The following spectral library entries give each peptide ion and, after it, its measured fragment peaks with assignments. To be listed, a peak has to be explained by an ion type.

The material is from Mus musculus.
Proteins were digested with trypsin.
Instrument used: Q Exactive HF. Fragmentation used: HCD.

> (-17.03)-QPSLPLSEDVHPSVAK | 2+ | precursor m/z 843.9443
101.071[158] (immonium Q)
102.056[193] (immonium E)
110.072[242] (immonium H)
129.102[502] (y1-H2O)
130.087[315] (y1-NH3)
147.113[588] (y1)
201.123[1000] (y2-NH3)
209.092[82] (b2)
218.150[128] (y2)
268.129[89] (a3)
296.124[383] (b3)
298.178[88] (PSL internal)
381.213[494] (a4)
391.199[90] (b4-H2O)
409.208[489] (b4)
501.304[643] (y5)
506.261[132] (b5)
542.248[108] (PLSED internal)
619.347[95] (b6)
638.369[167] (y6)
639.840[765] (y12^2)
737.435[141] (y7)
852.461[149] (y8)
981.504[154] (y9)
1068.535[853] (y10)
1181.616[114] (y11)
1278.673[938] (y12)
Conf.: high, 99%

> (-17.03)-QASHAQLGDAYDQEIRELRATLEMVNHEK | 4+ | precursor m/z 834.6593
110.072[474] (immonium H)
129.103[133] (y1-H2O)
130.087[78] (y1-NH3)
136.076[125] (immonium Y)
147.113[150] (y1)
258.146[108] (y2-H2O)
276.156[90] (y2)
379.172[165] (a4)
407.168[359] (b4)
413.212[51] (y3)
478.208[207] (b5)
606.263[195] (b6)
699.373[219] (y17^3)
719.344[149] (b7)
720.888[143] (y12^2)
757.371[75] (y6)
815.740[139] (y20^3)
817.397[99] (b22^3)
830.159[204] (prec-H2O^4)
830.408[661] (prec-NH3^4)
830.655[1000] (prec-NH3^4 isotope)
830.906[827] (prec-NH3^4 2nd isotope)
854.095[36] (y21^3)
873.101[276] (y22^3)
891.399[96] (b9)
910.794[209] (y23^3)
937.126[66] (b25^3)
953.479[172] (y24^3)
962.431[35] (b10)
975.143[203] (b26^3)
975.477[405] (b26^3 isotope)
977.156[189] (y25^3)
977.490[462] (y25^3 isotope)
981.487[63] (y8-H2O)
1020.822[66] (b27^3)
1048.531[32] (y17^2)
1063.839[67] (b28^3)
1240.518[100] (b12)
1462.205[67] (b26^2)
Conf.: high, 99%

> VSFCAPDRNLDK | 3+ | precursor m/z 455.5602
120.081[1000] (immonium F)
129.102[473] (y1-H2O)
129.112[23] (immonium R)
130.086[375] (y1-NH3)
147.113[583] (y1)
159.113[294] (a2)
187.108[132] (b2)
262.141[81] (y2)
338.117[128] (SFC internal)
429.227[193] (y7^2)
464.746[138] (y8^2)
516.250[191] (y9^2)
589.786[182] (y10^2)
624.298[49] (y11-H2O^2)
633.301[241] (y11^2)
645.369[31] (y5)
711.344[163] (PDRNLD internal)
839.434[31] (y7-H2O)
857.450[373] (y7)
928.484[94] (y8)
1014.466[28] (y9-NH3)
1031.493[258] (y9)
Conf.: high, 99%